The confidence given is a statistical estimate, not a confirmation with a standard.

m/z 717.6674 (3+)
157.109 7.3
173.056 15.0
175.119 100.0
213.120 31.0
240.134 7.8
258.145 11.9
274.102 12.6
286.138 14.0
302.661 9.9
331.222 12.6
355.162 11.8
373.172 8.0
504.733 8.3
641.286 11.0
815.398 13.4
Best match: DGLSADEHNFLHPEEERR, 0.90
PTMs: none; Elemental formula: C90H135N29O33; Share of listed intensity explained: 79%; Backbone bonds with an ion: 6 of 17; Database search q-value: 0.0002; Order taken from the database: D1-G2, A5-H12, P13-E16
Fragment ions:
ion	m/z
y1	175.12
y2	331.22
y6	815.40
b2	173.06
b3	286.14
b4	373.17
y1-H2O	157.11
b4-H2O	355.16
a3	258.15
internal-SAD	274.10
internal-PEEER	641.29

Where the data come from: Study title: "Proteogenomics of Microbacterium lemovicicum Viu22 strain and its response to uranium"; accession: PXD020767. Biological source: Microbacterium sp. LEw-1055. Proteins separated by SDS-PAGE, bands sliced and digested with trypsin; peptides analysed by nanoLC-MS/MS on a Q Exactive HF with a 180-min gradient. Recorded for this sample: strain: Viu22. Protease: trypsin. MS instrument: Q Exactive HF.